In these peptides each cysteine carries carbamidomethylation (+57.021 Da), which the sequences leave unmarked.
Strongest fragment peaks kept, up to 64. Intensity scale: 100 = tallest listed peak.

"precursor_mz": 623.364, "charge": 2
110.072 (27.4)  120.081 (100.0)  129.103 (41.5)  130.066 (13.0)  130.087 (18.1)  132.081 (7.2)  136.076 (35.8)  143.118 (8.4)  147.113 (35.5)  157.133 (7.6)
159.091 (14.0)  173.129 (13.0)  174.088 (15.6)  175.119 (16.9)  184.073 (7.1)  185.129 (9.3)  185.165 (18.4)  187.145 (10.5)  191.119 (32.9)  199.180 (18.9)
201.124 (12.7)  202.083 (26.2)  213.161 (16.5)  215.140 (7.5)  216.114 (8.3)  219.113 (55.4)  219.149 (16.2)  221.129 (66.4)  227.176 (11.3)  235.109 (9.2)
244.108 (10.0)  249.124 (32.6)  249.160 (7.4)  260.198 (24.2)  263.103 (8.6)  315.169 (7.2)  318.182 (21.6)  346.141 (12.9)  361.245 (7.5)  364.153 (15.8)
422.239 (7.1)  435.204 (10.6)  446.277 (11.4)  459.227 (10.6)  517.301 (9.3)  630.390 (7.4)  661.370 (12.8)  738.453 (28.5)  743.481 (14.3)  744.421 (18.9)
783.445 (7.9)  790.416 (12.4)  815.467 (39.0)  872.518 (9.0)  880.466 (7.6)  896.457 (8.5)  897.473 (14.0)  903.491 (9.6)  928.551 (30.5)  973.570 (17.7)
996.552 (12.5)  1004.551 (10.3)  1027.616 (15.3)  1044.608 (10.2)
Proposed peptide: AFVLANLEQLK
Match confidence: 0.99
Could also be: none close
PTMs: none | Formula: C58H96N14O16 | Share of listed intensity explained: 39% | Bonds covered: 8 of 10 | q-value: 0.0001 | Source protein: RRP12-like protein (rrp12, Q4KMF4) | Neutral mass: 1244.713 Da | Stretches of unproven order: A1-F2, E8-Q9
Matched peaks: imm. F = 120.08 | y1-18 = 129.10 | y1-17 = 130.09 | y1 = 147.11 | a2 = 191.12 | b2 = 219.11 | y2 = 260.20 | b3 = 318.18 | y4 = 517.30 | y5 = 630.39 | y6 = 744.42 | y7 = 815.47 | y8 = 928.55 | y9 = 1027.62

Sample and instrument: Species: Danio rerio. Label-free proteomics of the zebrafish gastrointestinal tract to identify proteins underlying sexual dimorphism in digestion, absorption and drug metabolism. Recorded for this sample: material: gastrointestinal tract. Proteins were proteolysed with trypsin. Measured on Q Exactive HF (HCD).